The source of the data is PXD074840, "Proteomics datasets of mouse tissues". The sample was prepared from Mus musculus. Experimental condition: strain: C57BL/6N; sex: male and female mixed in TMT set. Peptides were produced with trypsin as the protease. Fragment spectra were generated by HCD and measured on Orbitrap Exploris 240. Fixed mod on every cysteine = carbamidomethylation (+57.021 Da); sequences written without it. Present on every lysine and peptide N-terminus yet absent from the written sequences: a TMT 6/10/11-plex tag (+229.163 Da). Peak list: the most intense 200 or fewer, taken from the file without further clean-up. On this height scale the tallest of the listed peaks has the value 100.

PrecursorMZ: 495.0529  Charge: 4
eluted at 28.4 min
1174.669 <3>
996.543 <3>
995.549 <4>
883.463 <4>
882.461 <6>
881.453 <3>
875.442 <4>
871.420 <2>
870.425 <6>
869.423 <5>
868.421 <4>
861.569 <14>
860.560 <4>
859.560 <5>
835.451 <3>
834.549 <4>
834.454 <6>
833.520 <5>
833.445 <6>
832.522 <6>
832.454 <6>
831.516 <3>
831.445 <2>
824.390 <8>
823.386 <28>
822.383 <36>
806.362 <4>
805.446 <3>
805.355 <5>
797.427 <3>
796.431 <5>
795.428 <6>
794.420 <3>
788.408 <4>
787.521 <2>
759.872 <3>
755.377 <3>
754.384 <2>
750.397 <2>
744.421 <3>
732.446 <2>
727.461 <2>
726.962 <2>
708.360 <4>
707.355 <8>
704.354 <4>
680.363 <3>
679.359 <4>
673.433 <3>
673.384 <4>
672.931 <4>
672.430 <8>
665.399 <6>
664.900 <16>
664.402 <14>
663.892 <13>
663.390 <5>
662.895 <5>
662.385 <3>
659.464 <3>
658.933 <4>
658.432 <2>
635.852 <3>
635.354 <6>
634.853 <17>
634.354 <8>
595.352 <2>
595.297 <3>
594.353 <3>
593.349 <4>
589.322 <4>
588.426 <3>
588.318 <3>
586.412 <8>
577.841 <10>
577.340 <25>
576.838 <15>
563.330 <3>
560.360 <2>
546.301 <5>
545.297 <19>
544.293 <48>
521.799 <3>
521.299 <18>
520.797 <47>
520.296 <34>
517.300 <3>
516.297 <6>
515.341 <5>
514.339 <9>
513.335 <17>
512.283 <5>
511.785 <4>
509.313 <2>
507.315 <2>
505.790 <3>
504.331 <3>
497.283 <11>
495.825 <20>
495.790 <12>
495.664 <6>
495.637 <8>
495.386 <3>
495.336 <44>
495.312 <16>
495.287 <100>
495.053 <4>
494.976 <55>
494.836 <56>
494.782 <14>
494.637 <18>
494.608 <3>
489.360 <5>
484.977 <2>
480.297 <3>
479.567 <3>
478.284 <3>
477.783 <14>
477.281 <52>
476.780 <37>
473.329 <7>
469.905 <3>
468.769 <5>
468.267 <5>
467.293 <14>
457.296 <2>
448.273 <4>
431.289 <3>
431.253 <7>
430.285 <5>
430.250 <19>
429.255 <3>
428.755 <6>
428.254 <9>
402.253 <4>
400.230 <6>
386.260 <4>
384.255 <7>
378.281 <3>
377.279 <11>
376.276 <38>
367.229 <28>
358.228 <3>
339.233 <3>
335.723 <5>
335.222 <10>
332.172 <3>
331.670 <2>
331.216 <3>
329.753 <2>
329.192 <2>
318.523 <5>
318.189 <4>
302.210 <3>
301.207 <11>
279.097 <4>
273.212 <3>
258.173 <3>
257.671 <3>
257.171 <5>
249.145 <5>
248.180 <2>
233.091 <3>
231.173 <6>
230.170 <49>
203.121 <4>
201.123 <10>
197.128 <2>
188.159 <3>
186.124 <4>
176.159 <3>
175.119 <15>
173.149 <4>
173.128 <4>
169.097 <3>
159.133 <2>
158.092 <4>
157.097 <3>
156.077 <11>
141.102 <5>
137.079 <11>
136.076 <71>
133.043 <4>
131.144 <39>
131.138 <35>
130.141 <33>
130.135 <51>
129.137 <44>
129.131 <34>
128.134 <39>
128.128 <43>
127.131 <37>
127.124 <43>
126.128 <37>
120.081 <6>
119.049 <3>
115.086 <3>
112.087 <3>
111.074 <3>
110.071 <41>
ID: KLRPLYNHPAGPR 0.90
Modified residues: only the fixed ones
Calculated mass: 1976.1838 Da
Matched intensity: 32%
Source protein: Mitochondrial pyruvate carrier 2 (Mpc2, Q9D023)
Location: 27-39
Taxon: Mus musculus
Precursor neutral mass: 1976.182 Da
Residues whose order the peaks leave open: K1-N7, G11-P12
Fragment annotation: 110.071 = imm. H; 111.074 = imm. H isotope; 112.087 = imm. R-NH3; 126.128 = reporter; 127.124 = reporter; 127.131 = reporter; 128.128 = reporter; 128.134 = reporter; 129.131 = reporter; 129.137 = reporter; 130.135 = reporter; 130.141 = reporter; 131.138 = reporter; 131.144 = reporter; 136.076 = imm. Y; 137.079 = imm. Y isotope; 158.092 = y1-NH3; 175.119 = y1; 230.170 = cleaved tag; 231.173 = cleaved tag isotope; 249.145 = y5++; 329.192 = y3; 400.230 = y4; 495.053 = prec++++; 497.283 = y5; 672.430 = b7++; 672.931 = b7++ isotope; 673.433 = b7++ 2nd isotope; 732.446 = b8-NH3++